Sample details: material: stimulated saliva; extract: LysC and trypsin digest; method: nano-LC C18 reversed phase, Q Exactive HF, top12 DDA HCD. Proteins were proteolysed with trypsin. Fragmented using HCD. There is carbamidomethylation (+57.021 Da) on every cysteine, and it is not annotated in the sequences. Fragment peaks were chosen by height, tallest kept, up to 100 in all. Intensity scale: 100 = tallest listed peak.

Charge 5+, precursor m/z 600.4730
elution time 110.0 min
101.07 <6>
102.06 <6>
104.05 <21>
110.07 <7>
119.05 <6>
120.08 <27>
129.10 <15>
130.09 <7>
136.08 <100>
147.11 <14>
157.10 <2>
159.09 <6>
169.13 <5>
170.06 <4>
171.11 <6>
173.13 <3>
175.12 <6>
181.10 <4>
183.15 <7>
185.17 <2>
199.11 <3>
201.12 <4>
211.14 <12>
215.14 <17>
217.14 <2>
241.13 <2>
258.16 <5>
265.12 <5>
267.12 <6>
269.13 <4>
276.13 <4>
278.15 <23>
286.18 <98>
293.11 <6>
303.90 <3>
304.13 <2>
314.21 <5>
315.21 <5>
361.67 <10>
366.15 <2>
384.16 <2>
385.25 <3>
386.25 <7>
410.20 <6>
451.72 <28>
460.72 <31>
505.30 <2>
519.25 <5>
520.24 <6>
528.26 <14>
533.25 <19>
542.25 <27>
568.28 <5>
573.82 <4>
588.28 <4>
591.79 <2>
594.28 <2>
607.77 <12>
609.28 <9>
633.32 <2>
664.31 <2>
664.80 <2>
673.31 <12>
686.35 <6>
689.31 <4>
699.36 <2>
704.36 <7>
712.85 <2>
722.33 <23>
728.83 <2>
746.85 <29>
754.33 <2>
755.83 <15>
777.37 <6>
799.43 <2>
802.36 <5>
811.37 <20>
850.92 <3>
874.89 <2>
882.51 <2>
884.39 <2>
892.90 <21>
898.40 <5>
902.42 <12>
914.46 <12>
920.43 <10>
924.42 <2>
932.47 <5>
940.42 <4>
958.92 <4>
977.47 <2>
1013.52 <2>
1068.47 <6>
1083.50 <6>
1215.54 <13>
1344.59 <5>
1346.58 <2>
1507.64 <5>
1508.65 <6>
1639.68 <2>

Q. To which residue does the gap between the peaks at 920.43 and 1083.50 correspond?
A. The gap is 163.07, which matches tyrosine (Y), residue mass 163.06.

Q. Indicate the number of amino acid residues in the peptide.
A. Peptide length = 25 residues.

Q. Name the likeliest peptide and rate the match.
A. NHRDAGAPTYMYEFQYRPSFSSDMK
Estimated confidence: 99%

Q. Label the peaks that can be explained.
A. y1 (147.11), y2 (278.15), y8 (898.40), y10^2 (609.28), y11^2 (673.31), y12^2 (746.85), y13^2 (811.37), y14^2 (892.90), y20^3 (802.36), b7 (722.33), b7^2 (361.67), b8^2 (410.20), b9 (920.43), b9^2 (460.72), b10 (1083.50), b10^2 (542.25), b11^2 (607.77), b12^2 (689.31), y1-H2O (129.10), y1-NH3 (130.09), y11-H2O^2 (664.31), y11-NH3^2 (664.80), y14-NH3^2 (884.39), b9-H2O (902.42), b9-H2O^2 (451.72), b10-H2O^2 (533.25), int PT-CO (171.11), int PT-H2O (181.10), int PT (199.11), int TY (265.12), int FQ (276.13), int YE (293.11), imm Q (101.07), imm E (102.06), imm M (104.05), imm H (110.07), imm F (120.08), imm Y (136.08)

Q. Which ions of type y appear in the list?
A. y1, y2, y8, y10, y11, y12, y13, y14 and y20.

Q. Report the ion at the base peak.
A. Assignment for m/z 136.08: imm Y, i.e. the immonium ion of tyrosine.

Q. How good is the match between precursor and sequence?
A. Referenced to the computed m/z of 600.4708, the error is +3.7 ppm.

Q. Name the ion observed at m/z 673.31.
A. The ion y11^2 accounts for m/z 673.31: the last 11 residues (QYRPSFSSDMK), charge 2+.